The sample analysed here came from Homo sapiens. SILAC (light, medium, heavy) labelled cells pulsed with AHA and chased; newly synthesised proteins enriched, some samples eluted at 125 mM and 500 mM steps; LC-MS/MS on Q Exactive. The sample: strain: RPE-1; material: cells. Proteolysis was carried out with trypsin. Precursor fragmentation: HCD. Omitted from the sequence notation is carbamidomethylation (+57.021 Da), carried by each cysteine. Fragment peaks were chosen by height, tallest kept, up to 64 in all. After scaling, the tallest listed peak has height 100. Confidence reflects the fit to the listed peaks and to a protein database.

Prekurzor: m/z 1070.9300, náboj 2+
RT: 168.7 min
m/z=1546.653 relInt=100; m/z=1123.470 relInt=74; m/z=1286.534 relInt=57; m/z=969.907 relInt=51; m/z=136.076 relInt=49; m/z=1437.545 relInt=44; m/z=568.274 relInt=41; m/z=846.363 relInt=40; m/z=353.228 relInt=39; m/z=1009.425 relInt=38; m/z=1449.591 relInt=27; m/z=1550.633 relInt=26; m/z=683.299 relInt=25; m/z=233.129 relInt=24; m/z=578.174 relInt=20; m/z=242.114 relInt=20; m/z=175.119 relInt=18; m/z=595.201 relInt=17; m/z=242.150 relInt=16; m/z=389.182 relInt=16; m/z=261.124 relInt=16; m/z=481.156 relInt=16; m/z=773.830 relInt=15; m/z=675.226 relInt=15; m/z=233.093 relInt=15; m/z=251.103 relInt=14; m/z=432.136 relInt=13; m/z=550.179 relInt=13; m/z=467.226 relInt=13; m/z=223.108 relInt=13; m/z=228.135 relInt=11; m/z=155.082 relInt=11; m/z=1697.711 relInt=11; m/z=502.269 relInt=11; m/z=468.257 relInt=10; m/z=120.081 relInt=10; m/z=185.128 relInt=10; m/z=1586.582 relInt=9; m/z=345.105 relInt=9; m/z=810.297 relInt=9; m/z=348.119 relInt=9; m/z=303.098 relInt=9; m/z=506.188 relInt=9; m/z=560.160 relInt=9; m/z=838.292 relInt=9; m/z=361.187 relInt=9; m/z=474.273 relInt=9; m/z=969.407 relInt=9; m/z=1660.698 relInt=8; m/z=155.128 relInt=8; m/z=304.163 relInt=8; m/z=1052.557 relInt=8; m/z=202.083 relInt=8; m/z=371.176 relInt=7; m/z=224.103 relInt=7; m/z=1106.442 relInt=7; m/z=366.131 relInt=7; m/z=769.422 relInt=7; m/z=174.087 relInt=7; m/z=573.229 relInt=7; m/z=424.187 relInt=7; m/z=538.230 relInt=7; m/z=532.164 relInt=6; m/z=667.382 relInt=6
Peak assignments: y11 at 1546.65, y8 at 1123.47, y9 at 1286.53, immonium Y at 136.08, y4 at 568.27, y6 at 846.36, y7 at 1009.43, y10 at 1449.59, y5 at 683.30, internal-PY-CO at 233.13, b5-NH3 at 578.17, y1 at 175.12, b5 at 595.20, internal-PY at 261.12, b4 at 481.16, y11++ at 773.83, b6-NH3 at 675.23, b2-H2O at 233.09, b2 at 251.10, internal-SDDN at 432.14, y3 at 467.23, a2 at 223.11, internal-DDN at 345.11, b3-H2O at 348.12, b7-NH3 at 838.29, y12 at 1660.70, y2 at 304.16, y8-NH3 at 1106.44, b3 at 366.13, internal-PYY at 424.19, internal-NPYY at 538.23
Shortlist:
1. YSDDNPYYNYYDTYER - secure, 99%
Modified residues: none
Chemical formula: C97H121N21O35
Precursor error: +5.6 ppm
Intensity explained: 62%
Backbone bonds with an ion: 14 of 15
From protein: Protein-lysine 6-oxidase (LOX, P28300)
Protein's organism: Homo sapiens
Order taken from the database: Y1-S2